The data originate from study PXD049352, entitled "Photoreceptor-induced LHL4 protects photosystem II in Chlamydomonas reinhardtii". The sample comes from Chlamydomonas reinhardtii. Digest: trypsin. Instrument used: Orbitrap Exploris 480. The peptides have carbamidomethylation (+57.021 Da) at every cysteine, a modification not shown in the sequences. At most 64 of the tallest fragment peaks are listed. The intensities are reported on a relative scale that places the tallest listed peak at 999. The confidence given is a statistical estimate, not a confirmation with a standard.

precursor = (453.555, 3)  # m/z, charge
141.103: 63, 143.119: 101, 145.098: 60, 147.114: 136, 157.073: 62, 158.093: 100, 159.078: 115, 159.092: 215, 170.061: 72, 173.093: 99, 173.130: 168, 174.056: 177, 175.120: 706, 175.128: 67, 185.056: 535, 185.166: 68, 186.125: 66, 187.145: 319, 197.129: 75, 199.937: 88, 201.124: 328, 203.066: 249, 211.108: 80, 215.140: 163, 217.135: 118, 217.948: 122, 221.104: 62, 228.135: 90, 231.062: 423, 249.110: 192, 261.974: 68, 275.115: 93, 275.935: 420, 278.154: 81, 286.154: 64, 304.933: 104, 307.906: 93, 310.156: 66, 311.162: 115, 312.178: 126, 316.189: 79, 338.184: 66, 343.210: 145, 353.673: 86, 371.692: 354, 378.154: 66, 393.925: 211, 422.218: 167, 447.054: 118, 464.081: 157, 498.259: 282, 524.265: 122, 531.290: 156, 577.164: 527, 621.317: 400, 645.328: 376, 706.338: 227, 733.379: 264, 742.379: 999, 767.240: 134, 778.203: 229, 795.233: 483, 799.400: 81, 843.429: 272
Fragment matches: {"158.093": "y1-NH3", "159.092": "W immonium", "175.120": "y1", "203.066": "a2", "231.062": "b2", "312.178": "y2", "316.189": "TIT internal", "371.692": "y5++", "422.218": "y6++", "498.259": "y3", "645.328": "y4", "742.379": "y5", "843.429": "y6"}
Rank 1: DDATITPFWHR
Probability correct: 99%
PTMs: none | Molecular formula: C62H87N17O18 | Cleavages seen: 7 of 10 | Protein: Uncharacterized protein (CHLRE_13g576850v5, A0A2K3D025) | Location: 305-315 | Observed mass: 1357.643 Da